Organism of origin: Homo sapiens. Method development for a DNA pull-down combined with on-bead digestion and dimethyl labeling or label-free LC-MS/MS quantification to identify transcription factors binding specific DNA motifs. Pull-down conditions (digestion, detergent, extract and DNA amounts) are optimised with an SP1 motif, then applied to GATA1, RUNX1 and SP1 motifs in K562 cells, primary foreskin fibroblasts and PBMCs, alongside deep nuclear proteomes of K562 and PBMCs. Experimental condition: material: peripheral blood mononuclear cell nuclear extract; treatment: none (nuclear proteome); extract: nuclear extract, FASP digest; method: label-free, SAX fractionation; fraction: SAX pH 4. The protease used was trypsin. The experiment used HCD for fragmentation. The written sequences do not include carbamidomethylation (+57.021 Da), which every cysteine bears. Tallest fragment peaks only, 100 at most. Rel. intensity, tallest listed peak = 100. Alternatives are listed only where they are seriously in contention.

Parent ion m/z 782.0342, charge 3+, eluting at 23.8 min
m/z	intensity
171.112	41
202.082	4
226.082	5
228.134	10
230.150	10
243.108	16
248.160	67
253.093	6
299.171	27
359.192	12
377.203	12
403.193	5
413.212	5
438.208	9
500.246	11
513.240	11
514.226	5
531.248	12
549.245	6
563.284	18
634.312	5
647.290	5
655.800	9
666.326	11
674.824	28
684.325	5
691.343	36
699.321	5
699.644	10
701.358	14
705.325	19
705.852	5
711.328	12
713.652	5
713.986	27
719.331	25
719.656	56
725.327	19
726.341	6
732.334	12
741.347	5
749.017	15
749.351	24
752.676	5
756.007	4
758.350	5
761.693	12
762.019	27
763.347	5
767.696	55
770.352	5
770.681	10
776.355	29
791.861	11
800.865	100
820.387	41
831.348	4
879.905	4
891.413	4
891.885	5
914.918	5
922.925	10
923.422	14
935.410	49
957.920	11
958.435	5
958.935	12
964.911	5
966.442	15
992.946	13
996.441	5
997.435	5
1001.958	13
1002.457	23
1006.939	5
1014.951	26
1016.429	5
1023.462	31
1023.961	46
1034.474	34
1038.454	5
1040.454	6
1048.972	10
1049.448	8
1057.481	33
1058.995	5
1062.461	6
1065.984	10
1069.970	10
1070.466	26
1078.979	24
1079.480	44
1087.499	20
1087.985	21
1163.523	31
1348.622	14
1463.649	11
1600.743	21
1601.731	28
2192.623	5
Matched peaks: y2 248.160, y3 377.203, y4 563.284, y5 634.312, y6 691.343, y7 820.387, y8 935.410, y9 1034.474, y10 1163.523, y12 1348.622, y12++ 674.824, y13 1463.649, y13++ 732.334, y14 1600.743, y14++ 800.865, y16++ 922.925, y17++ 966.442, y18++ 1023.462, y19++ 1087.499, y19+++ 725.327, y20+++ 758.350, b2 171.112, b3 299.171, b4 413.212, b5 500.246, b9 996.441, b12++ 655.800, b17++ 891.413, b19++ 1048.972, y2-H2O 230.150, y3-H2O 359.192, y14-H2O++ 791.861, y17-NH3++ 957.920, y18-NH3++ 1014.951, y19-NH3++ 1078.979, b7-H2O 726.341, b12-NH3++ 647.290, b19-NH3++ 1040.454, p-NH3+++ 776.355, int NS 202.082, int VQ 228.134, int QN 243.108, int HD 253.093, int HDGK 438.208, y16++ isotope 923.422, y18++ isotope 1023.961, y19-NH3++ isotope 1079.480
Candidate: AVQNSSR[Deamidated]HDGKEVDEGAWETK
Conf.: firm
PTMs: citrullination on R7
Mass error: +3.4 ppm
Protein match: Protein LYRIC (MTDH, Q86UE4)
Location: 175-195
Precursor neutral mass: 2343.081 Da